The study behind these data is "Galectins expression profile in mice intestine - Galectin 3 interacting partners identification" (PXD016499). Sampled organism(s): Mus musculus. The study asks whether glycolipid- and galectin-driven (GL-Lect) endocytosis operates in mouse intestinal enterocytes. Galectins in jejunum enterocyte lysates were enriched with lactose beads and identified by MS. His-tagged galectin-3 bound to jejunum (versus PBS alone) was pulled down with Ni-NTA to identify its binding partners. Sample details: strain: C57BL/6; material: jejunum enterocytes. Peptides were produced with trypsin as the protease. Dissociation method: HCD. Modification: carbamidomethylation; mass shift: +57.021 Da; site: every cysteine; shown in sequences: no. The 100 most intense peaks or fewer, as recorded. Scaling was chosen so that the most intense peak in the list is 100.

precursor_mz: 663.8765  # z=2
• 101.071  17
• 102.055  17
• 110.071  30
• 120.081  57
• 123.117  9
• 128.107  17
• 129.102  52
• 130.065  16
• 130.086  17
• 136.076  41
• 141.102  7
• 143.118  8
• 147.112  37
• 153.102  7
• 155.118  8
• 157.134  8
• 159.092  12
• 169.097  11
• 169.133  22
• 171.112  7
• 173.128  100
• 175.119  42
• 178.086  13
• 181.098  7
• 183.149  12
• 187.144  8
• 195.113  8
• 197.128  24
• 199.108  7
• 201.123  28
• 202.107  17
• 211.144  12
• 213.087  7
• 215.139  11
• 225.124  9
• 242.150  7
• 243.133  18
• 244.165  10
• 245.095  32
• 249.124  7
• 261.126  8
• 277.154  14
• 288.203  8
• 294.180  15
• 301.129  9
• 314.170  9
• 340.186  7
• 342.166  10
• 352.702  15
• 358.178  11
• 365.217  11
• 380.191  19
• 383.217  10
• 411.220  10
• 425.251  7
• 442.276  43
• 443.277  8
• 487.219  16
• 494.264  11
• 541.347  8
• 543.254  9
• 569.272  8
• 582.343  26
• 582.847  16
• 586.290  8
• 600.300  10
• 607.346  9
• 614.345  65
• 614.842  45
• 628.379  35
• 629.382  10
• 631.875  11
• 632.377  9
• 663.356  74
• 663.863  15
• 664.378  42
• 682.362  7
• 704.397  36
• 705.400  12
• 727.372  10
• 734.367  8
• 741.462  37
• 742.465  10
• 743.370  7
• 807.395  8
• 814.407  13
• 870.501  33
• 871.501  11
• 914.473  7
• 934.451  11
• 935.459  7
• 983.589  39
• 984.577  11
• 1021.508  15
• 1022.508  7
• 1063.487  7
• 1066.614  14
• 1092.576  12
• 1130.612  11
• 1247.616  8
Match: VPM[Oxidation]LELSVPGIR
Probability correct: 0.99
Molecular formula: C59H103N15O17S | Calculated monoisotopic mass: 1325.7377 Da | Precursor error: +0.6 ppm | Backbone bonds with an ion: 10 of 11 | Protein match: Sulfotransferase 1B1 (Sult1b1, Q9QWG7) | Residues: 79-90 | Species: Mus musculus | Neutral mass: 1325.738 Da | Residues the ladder does not order: P9-G10
Annotated peaks:
ion	m/z
y1	175.119
y2	288.203
y4	442.276
y5	541.347
y6	628.379
y7	741.462
y8	870.501
y9	983.589
y10	1130.612
y11²⁺	614.345
b2	197.128
b5	586.290
y4-NH3	425.251
y11-CH4SO²⁺	582.343
a2	169.133
precursor-CH4SO²⁺	631.875
PM[Oxidation]L internal	358.178
PM[Oxidation]LE internal	487.219
immonium E	102.055
y4 13C	443.277
y11-CH4SO²⁺ 13C	582.847
y11²⁺ 13C	614.842
y6 13C	629.382
precursor-CH4SO²⁺ 13C	632.377
y7 13C	742.465
y8 13C	871.501
Likely co-fragmented peptide: TVLEHYALEDDPLEAFK, 3+, precursor 664.00. Ions: y1 147.112, b2 201.123, y2 294.180, y3 365.217, y4 494.264, y5 607.346, y6 704.397, b6 743.370, b7 814.407, y8 934.451, y9 1063.487, y11 1247.616